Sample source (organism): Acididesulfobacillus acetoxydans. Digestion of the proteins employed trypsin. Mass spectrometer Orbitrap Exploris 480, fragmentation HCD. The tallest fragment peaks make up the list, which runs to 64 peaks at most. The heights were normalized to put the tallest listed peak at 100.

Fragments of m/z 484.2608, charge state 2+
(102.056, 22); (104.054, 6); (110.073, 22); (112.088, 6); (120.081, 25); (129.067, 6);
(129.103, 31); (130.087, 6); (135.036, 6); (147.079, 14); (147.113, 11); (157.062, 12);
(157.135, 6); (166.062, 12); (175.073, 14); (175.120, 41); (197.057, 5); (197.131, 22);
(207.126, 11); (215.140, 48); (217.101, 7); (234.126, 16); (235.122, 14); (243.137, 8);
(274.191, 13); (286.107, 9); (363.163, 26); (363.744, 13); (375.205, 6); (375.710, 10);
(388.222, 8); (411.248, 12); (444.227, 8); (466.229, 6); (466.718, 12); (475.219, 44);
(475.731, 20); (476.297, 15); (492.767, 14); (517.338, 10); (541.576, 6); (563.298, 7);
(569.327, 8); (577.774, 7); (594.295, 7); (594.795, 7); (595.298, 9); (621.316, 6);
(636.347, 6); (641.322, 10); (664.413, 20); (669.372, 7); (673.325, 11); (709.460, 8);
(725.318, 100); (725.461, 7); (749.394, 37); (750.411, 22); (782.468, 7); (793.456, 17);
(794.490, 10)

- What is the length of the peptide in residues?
  Residues: 8.

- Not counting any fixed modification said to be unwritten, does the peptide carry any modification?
  The answer is no.

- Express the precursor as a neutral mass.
  Multiplying (m/z − 1.00728) by 2 gives a neutral mass of 966.507 Da.

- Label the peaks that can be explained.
  m/z 147.113: y1+
m/z 517.338: y4+
m/z 664.413: y5+
m/z 793.456: y6+
m/z 175.073: b2+
m/z 129.103: y1-H2O+
m/z 130.087: y1-NH3+
m/z 388.222: y6-H2O++
m/z 157.062: b2-H2O+
m/z 286.107: b3-H2O+
m/z 147.079: a2+
m/z 102.056: E immonium
m/z 120.081: F immonium

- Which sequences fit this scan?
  {"SSEFLEKK": "fairly high"}